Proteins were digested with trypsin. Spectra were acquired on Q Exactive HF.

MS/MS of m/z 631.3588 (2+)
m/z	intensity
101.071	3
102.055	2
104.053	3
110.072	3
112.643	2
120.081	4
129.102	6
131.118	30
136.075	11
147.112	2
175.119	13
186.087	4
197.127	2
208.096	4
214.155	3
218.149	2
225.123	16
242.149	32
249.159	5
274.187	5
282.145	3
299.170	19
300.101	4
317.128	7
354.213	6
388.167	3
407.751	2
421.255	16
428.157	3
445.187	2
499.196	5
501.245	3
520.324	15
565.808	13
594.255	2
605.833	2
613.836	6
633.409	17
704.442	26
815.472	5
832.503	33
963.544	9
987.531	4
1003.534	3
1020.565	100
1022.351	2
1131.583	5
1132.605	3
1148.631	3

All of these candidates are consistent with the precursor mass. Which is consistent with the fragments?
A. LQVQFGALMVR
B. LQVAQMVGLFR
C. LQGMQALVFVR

Result: C, LQGMQALVFVR. The b and y ion matches total 5 for A, 4 for B and 12 for C.

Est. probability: 0.99
Annotated peaks:
m/z 101.071: immonium Q
m/z 104.053: immonium M
m/z 120.081: immonium F
m/z 175.119: y1
m/z 186.087: QG internal
m/z 214.155: a2
m/z 225.123: b2-NH3
m/z 242.149: b2
m/z 274.187: y2
m/z 282.145: b3-NH3
m/z 299.170: b3
m/z 317.128: QGM internal
m/z 388.167: GMQA internal
m/z 421.255: y3
m/z 445.187: QGMQ internal
m/z 520.324: y4
m/z 633.409: y5
m/z 704.442: y6
m/z 815.472: y7-NH3
m/z 832.503: y7
m/z 963.544: y8
m/z 1003.534: y9-NH3
m/z 1020.565: y9
m/z 1148.631: y10